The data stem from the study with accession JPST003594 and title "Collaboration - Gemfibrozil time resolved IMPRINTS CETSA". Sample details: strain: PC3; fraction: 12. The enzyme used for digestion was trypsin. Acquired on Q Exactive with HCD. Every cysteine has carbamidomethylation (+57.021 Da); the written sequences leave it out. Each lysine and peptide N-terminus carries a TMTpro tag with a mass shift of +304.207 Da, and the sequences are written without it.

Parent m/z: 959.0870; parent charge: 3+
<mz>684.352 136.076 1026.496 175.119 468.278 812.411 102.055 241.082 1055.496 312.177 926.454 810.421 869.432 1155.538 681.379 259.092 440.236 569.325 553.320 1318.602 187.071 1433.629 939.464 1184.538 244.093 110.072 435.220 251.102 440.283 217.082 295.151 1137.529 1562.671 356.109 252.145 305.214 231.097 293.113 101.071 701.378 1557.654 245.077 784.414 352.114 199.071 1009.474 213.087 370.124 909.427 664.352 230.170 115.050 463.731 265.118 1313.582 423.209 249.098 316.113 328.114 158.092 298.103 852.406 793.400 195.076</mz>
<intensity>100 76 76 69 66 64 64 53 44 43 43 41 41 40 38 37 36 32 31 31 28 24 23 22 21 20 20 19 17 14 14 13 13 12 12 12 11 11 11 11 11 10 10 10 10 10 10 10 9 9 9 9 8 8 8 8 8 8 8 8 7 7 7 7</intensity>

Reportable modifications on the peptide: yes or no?
No.

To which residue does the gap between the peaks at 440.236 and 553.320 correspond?
The separation is 113.084, consistent with leucine or isoleucine (L/I) at residue mass 113.084.

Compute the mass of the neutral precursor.
2874.239 Da, where the mass equals 3 times (m/z − 1.00728).

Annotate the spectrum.
175.119 y_1; 312.177 y_2; 440.236 y_3; 553.320 y_4; 681.379 y_5; 810.421 y_6; 939.464 y_7; 1026.496 y_8; 1155.538 y_9; 1318.602 y_10; 1433.629 y_11; 1562.671 y_12; 468.278 b_1; 569.325 b_2; 684.352 b_3; 812.411 b_4; 869.432 b_5; 926.454 b_6; 1055.496 b_7; 1184.538 b_8; 1313.582 b_9; 1557.654 b_11; 158.092 y_1-NH3; 295.151 y_2-NH3; 423.209 y_3-NH3; 664.352 y_5-NH3; 793.400 y_6-NH3; 1009.474 y_8-NH3; 1137.529 y_9-H2O; 852.406 b_5-NH3; 909.427 b_6-NH3; 440.283 a_1; 784.414 a_4; 115.050 internal GG; 187.071 internal GE; 199.071 internal TD-H2O; 217.082 internal TD; 231.097 internal EE-CO; 241.082 internal EE-H2O; 244.093 internal DQ; 245.077 internal ED; 259.092 internal EE; 265.118 internal YE-CO; 293.113 internal YE; 298.103 internal GEE-H2O; 316.113 internal GEE; 101.071 imm. Q; 102.055 imm. E; 110.072 imm. H; 136.076 imm. Y; 305.214 intact tag

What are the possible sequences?
YTDQGGEEEEDYESEEQLQHR
Certainty: almost certain, 99%
Other candidates: none found

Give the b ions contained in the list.
b1, b2, b3, b4, b5, b6, b7, b8, b9 and b11.